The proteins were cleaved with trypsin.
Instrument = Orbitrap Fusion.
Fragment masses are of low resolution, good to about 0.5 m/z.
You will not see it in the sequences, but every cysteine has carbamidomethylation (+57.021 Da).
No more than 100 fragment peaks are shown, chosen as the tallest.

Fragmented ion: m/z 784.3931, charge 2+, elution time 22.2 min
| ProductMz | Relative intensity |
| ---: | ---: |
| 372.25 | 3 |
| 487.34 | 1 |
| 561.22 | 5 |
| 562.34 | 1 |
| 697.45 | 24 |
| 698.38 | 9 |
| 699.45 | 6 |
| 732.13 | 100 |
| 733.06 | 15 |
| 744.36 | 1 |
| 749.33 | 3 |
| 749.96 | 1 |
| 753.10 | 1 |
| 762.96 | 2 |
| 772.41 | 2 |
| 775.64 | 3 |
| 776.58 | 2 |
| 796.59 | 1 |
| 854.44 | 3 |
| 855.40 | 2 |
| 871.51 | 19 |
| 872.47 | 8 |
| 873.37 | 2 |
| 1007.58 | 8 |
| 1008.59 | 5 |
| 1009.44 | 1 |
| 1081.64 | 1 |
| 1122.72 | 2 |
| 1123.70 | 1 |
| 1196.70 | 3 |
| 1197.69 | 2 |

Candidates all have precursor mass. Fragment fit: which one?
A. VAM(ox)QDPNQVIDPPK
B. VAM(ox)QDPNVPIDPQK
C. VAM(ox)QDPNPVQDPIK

VAM(ox)QDPNVPIDPQK, labeled B. b and y ions that find a matching peak: 6 for A, 12 for B and 6 for C.

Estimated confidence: 99%
Marked peaks: {"y3": 372.25, "y4": 487.34, "b5": 561.22, "b5 M+1": 562.34, "y6": 697.45, "y6 M+1": 698.38, "b7": 772.41, "p-H2O(2+)": 775.64, "b8-NH3": 854.44, "b8-NH3 M+1": 855.40, "b8": 871.51, "b8 M+1": 872.47, "y9": 1007.58, "y9 M+1": 1008.59, "b10": 1081.64, "y10": 1122.72, "y10 M+1": 1123.70, "b11": 1196.70, "b11 M+1": 1197.69}